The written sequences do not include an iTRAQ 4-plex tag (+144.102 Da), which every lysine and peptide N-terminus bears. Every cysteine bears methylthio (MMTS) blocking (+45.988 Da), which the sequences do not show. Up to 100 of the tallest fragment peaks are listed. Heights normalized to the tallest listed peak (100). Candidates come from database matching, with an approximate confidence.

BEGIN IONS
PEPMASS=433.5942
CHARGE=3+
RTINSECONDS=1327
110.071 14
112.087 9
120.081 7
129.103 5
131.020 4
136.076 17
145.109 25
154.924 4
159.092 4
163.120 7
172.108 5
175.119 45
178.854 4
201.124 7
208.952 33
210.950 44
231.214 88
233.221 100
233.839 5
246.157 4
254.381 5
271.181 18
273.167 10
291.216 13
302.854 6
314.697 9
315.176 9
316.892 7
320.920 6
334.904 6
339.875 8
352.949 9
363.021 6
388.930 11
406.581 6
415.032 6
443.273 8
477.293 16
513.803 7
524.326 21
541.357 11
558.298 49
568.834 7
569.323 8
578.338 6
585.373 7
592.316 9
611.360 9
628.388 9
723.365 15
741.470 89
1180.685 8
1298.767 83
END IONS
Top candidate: QAVDISPLRR
Posterior probability: 99%
Modifications: only the fixed ones
Intensity explained: 43%
Cleavages seen: 6 of 9
Order not shown by the fragments: A2-V3, P7-R9
Labelled peaks:
112.09: R-NH3 immonium
145.11: tag ion
175.12: y1
271.18: y4++
273.17: b1
314.70: y5++
443.27: b3
513.80: y9++
524.33: y4-NH3
541.36: y4
558.30: b4
611.36: y5-NH3
628.39: y5
741.47: y6
1298.77: p

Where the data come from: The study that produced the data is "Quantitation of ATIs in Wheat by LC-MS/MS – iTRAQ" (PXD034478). Organisms in this study: Triticum aestivum and Triticum turgidum subsp. durum. Sample conditions: material: wholemeal flour (grain); extract: total extractable protein (50% 1-propanol, Tris-HCl, DTT), tryptic peptides; itraq mix: control cultivar (114, 116) and ATI-silenced line (115, 117). Proteolysis: trypsin. Which instrument? Q Exactive HF.